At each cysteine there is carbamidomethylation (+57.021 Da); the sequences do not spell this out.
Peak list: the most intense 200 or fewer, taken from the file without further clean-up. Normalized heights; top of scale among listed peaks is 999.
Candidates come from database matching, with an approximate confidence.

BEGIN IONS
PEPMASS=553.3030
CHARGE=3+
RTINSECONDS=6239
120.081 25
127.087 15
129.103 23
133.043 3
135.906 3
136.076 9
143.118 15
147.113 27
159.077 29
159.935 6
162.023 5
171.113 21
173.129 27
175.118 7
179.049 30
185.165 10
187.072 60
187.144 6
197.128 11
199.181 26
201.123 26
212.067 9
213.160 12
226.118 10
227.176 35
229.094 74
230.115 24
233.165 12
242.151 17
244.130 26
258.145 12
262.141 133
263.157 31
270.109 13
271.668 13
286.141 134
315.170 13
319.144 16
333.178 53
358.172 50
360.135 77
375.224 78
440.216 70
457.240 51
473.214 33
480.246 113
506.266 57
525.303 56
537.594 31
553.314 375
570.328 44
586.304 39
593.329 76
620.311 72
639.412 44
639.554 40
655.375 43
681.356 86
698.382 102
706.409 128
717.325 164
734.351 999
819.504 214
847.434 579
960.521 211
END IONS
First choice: VADK[Carbamyl]IQLINNMLDK 85% or another sequence or form 15%
Theoretical neutral mass: 1656.8869 Da; Precursor error: +0.2 ppm; Intensity explained: 67%; Bond coverage: 12 of 13; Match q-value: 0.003; Observed mass: 1656.887 Da; Order not fixed by the main ion series: V1-A2
Fragment matches:
| m/z | ion |
|---|---|
| 129.103 | y1-18 |
| 143.118 | a2 |
| 147.113 | y1 |
| 159.077 | internal AD-28 |
| 171.113 | b2 |
| 187.072 | internal AD |
| 199.181 | internal LI-28 |
| 227.176 | internal LI |
| 229.094 | internal NN |
| 242.151 | internal IQ |
| 244.130 | y2-18 |
| 258.145 | a3 |
| 262.141 | y2 |
| 286.141 | b3 |
| 358.172 | internal ADK[Carbamyl] |
| 360.135 | internal NNM |
| 375.224 | y3 |
| 440.216 | b4-17 |
| 457.240 | b4 |
| 506.266 | y4 |
| 570.328 | b5 |
| 620.311 | y5 |
| 681.356 | b6-17 |
| 698.382 | b6 |
| 717.325 | y6-17 |
| 734.351 | y6 |
| 847.434 | y7 |
| 960.521 | y8 |

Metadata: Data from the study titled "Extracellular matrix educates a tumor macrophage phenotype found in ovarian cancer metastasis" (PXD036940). Organism(s): Homo sapiens. Experimental condition: clinical group: ovarian cancer metastasis; extract: ECM enrichment, urea solubilization, trypsin digest. Protease used: trypsin. Acquisition was done on Q Exactive.